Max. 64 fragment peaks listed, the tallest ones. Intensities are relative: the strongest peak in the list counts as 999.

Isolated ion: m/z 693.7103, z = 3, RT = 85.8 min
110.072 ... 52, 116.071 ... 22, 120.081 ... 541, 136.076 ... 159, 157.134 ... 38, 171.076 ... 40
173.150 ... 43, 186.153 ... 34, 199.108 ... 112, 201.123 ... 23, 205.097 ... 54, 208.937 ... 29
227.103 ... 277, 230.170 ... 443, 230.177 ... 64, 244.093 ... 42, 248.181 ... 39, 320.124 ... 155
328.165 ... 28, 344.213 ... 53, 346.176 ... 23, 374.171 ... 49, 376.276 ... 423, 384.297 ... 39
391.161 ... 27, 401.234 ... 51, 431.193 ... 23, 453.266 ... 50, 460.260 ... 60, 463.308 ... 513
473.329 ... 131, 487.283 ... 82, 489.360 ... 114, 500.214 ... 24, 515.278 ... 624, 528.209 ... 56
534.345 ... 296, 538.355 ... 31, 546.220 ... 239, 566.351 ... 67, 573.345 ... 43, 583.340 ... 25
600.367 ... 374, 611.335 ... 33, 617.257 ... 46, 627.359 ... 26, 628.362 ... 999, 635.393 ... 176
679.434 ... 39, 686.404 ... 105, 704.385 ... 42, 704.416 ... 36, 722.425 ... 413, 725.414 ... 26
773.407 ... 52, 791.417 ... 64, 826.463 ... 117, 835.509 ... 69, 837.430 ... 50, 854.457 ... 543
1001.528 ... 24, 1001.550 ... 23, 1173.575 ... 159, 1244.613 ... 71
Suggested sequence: [+229.1629]-NGNLPEFGDAISTASK[+229.1629]
Confidence: firm, 99%
Other possibilities: none
Molecular formula: C85[13C]8H149N21[15N]2O30
Share of listed intensity explained: 82%
Backbone bonds with an ion: 14 of 15
Source protein: Talin-1 (TLN1, Q9Y490)
Neutral mass: 2078.109 Da
Fragment matches: 120.081 = imm F, 199.108 = int(PE-CO), 201.123 = int(IS), 205.097 = int(FG), 227.103 = int(PE), 230.170 = tag ion, 244.093 = int(GDA), 320.124 = int(FGD), 344.213 = b1, 374.171 = int(PEF), 376.276 = y1, 391.161 = int(FGDA), 401.234 = b2, 431.193 = int(PEFG), 463.308 = y2, 487.283 = a3, 515.278 = b3, 534.345 = y3, 546.220 = int(PEFGD), 600.367 = a4, 611.335 = b4-NH3, 617.257 = int(PEFGDA), 628.362 = b4, 635.393 = y4, 704.416 = y5-H2O, 722.425 = y5, 725.414 = b5, 826.463 = a6, 835.509 = y6, 837.430 = b6-NH3, 854.457 = b6, 1001.528 = b7, 1173.575 = b9, 1244.613 = b10

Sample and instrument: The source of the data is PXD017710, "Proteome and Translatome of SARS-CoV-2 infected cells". Sample: Homo sapiens. The sample: run type: fraction series; material: cells; fraction: 4. Proteins were subjected to digestion with trypsin. The spectra come from Q Exactive HF, and fragmentation was by HCD.